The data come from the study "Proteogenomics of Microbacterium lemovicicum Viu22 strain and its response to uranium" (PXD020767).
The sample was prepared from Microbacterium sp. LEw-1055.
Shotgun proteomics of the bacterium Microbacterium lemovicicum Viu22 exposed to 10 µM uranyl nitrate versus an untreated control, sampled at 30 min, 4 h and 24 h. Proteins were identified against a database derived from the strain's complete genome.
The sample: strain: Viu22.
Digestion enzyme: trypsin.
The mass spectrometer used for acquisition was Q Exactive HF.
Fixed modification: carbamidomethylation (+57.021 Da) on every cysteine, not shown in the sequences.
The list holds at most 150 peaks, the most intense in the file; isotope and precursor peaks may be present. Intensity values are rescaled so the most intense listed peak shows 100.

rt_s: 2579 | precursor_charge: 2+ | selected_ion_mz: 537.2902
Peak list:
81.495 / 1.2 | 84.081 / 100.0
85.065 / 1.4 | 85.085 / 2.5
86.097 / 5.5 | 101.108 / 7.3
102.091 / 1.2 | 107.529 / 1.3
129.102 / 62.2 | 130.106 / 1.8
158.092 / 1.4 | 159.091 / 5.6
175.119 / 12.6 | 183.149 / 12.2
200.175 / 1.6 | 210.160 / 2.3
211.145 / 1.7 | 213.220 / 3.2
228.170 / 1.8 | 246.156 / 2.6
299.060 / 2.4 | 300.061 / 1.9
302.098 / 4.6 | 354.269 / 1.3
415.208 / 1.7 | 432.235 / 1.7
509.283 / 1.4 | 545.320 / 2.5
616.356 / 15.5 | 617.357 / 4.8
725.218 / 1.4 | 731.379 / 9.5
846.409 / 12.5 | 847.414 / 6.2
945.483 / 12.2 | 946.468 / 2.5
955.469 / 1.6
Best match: KVDDALWAR, probability 99%
PTMs: none
Formula: C48H76N14O14
Precursor error: -0.6 ppm
Intensity explained: 69%
Bonds covered: 8 of 8
Observed mass: 1072.566 Da
Order not shown by the fragments: none
Fragment annotation:
175.119  y1
246.156  y2
432.235  y3
545.320  y4
616.356  y5
731.379  y6
846.409  y7
945.483  y8
228.170  b2
158.092  y1-17
415.208  y3-17
210.160  b2-18
211.145  b2-17
101.108  a1
200.175  a2
302.098  internal DDA
84.081  imm(K-17)
86.097  imm(L/I)
159.091  imm(W)
85.085  imm(K-17) 13C
617.357  y5 13C
847.414  y7 13C